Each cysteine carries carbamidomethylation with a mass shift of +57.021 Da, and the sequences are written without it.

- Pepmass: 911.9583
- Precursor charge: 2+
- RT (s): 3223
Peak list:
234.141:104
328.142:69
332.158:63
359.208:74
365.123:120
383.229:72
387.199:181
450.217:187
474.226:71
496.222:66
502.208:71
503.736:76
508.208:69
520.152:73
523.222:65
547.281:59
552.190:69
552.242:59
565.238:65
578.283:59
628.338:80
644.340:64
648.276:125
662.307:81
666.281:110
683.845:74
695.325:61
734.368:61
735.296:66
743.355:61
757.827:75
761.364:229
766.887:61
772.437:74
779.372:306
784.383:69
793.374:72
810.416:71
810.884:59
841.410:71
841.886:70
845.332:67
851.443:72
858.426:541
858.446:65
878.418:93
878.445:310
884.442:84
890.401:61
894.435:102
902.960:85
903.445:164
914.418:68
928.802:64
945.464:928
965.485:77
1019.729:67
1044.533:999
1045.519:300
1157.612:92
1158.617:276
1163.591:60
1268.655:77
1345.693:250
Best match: FGCISTLVSPVQEGNSK [0.99]
Modifications: only the fixed ones
Formula: C78H127N21O27S
Calculated monoisotopic mass: 1821.8931 Da
Precursor error: +4.9 ppm
Matched intensity: 58%
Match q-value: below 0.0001
From protein: Protein mono-ADP-ribosyltransferase PARP9 (PARP9, Q8IXQ6)
Species: Homo sapiens
Measured neutral mass: 1821.902 Da
Order not shown by the fragments: F1-C3, P10-V11, Q12-N15, S16-K17
Peak annotations:
y2	234.14
b3	365.12
int. VSPV	383.23
y4-18	387.20
b5	565.24
b6-18	648.28
y6	662.31
b6	666.28
y7-18	743.36
b7-18	761.36
b7	779.37
y8-17	841.41
y8	858.43
b8	878.45
parent-18^2+	902.96
parent-17^2+	903.45
y9	945.46
b9	965.49
y10	1044.53
y11	1157.61
y13	1345.69

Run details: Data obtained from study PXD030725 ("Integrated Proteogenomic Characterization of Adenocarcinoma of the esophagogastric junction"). Biological source: Homo sapiens. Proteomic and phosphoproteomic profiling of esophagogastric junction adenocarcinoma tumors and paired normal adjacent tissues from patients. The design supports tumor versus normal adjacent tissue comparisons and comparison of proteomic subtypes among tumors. Recorded for this sample: material: esophagogastric junction tissue. Digestion protease: trypsin. Acquisition was done on autoflex.